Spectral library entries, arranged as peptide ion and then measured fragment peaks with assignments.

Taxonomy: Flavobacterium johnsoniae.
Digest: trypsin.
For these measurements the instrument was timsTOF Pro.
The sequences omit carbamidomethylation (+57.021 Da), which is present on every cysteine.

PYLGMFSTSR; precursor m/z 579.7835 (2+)
195.116	8	?
228.100	8	?
233.127	15	a2
240.131	4	?
249.166	5	?
261.125	25	b2
262.151	5	y2
263.200	5	?
275.166	7	?
294.184	8	?
329.182	5	?
343.636	10	?
355.153	7	?
357.164	9	?
365.217	7	?
371.212	7	?
375.210	5	?
386.125	7	?
411.172	6	?
420.260	7	?
428.684	8	?
428.700	5	?
450.219	7	?
455.152	5	?
456.250	5	?
483.133	5	?
514.229	6	?
521.248	6	?
538.264	5	?
541.252	7	?
554.213	8	?
554.241	7	?
561.752	4	?
568.286	6	?
570.765	27	?
571.253	10	?
597.297	22	y5
598.278	6	?
653.262	5	?
662.315	4	?
670.293	6	?
674.288	5	?
694.383	5	?
710.266	5	?
727.298	5	?
728.337	18	y6
728.362	5	?
740.291	4	?
742.313	5	?
767.290	8	?
767.341	5	y7-H2O
785.305	7	?
785.363	98	y7
804.315	4	?
838.370	10	?
850.354	5	?
857.377	8	?
872.523	5	?
881.423	5	y8-NH3
898.444	60	y8
900.450	28	?
1061.506	62	y9
1123.506	29	?
1158.554	100	prec
How sure: 99%

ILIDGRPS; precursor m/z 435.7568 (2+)
208.974	2	?
230.151	2	?
267.073	2	?
269.124	2	?
298.132	3	?
311.180	3	GRP internal
312.128	2	?
312.155	2	?
329.156	2	DGR internal
329.190	3	?
330.182	2	?
348.621	2	?
354.219	2	?
355.153	2	?
366.202	3	?
382.205	2	?
383.122	2	?
383.225	3	?
385.084	1	?
398.648	4	?
402.729	2	?
404.189	2	?
408.188	2	?
414.243	2	?
416.224	36	y4
419.183	3	?
425.219	3	?
425.235	3	?
425.265	2	?
426.209	3	DGRP internal
442.243	11	IDGR internal
444.220	4	?
444.278	4	?
448.290	2	?
453.248	2	?
464.148	2	?
483.264	6	?
496.213	2	?
514.221	3	y5-NH3
531.253	43	y5
539.290	2	?
541.241	2	?
547.258	2	?
555.304	1	?
557.332	1	?
558.327	2	?
560.300	2	?
567.305	2	?
582.298	2	?
584.278	2	?
600.344	2	?
602.298	2	?
614.122	2	?
626.308	2	?
626.393	3	?
632.318	2	?
644.336	100	y6
644.394	2	?
665.297	2	?
708.288	2	?
712.310	2	?
757.422	40	y7
758.401	2	?
767.424	2	?
How sure: 95%

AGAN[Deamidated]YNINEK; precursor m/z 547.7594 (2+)
240.170	30	?
258.141	48	y2-H2O
312.612	5	?
328.166	13	?
354.175	17	?
390.200	17	y3
391.198	18	YNI internal
415.196	11	?
432.216	22	?
448.223	46	?
471.237	23	?
475.723	30	?
479.422	15	?
503.243	24	y9-H2O²⁺
503.279	17	y4
504.203	26	?
504.291	24	?
512.152	17	?
523.206	17	?
540.210	30	?
617.323	81	y5
620.263	9	?
631.291	21	?
634.271	19	?
691.311	15	?
702.333	7	?
715.263	20	?
732.308	8	?
754.338	10	?
763.350	17	y6-NH3
780.391	100	y6
844.389	11	?
860.367	18	?
895.387	42	?
895.416	91	y7
921.418	12	?
924.444	15	?
966.445	55	y8
968.456	12	?
1023.476	16	y9
1024.454	23	?
How sure: 99%

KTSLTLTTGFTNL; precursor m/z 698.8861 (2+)
200.135	10	?
205.095	15	?
228.131	8	?
229.118	29	y2-NH3
246.145	13	y2
284.157	11	?
330.159	9	y3-NH3
347.190	59	y3
350.210	8	?
382.199	11	?
403.158	9	?
406.239	11	?
430.261	15	b4
469.256	11	?
476.250	13	y4-H2O
477.282	10	?
483.267	14	?
488.307	9	?
498.296	10	?
505.327	9	?
511.249	9	?
516.305	10	?
521.237	17	?
526.798	9	?
531.310	40	b5
534.265	42	y5-NH3
551.285	32	y5
554.823	11	?
559.311	10	?
567.822	10	?
568.788	9	?
576.320	33	b11²⁺
599.305	12	?
603.307	23	?
611.335	10	?
612.828	10	?
617.299	10	?
624.672	12	?
626.390	12	b6-H2O
633.828	11	?
640.844	10	?
644.398	100	b6
653.331	9	?
690.857	9	?
704.359	9	?
727.435	20	b7-H2O
735.372	27	y7-H2O
736.353	9	y7-NH3
745.446	55	b7
745.470	9	?
753.373	47	y7
828.482	27	b8-H2O
836.451	13	?
846.490	43	b8
903.515	62	b9
965.481	16	?
1022.581	10	?
1023.594	12	?
1050.586	66	b10
1134.619	22	b11-NH3
1151.627	44	b11
1248.651	16	b12-NH3
1249.659	39	?
1266.669	40	?
How sure: 99%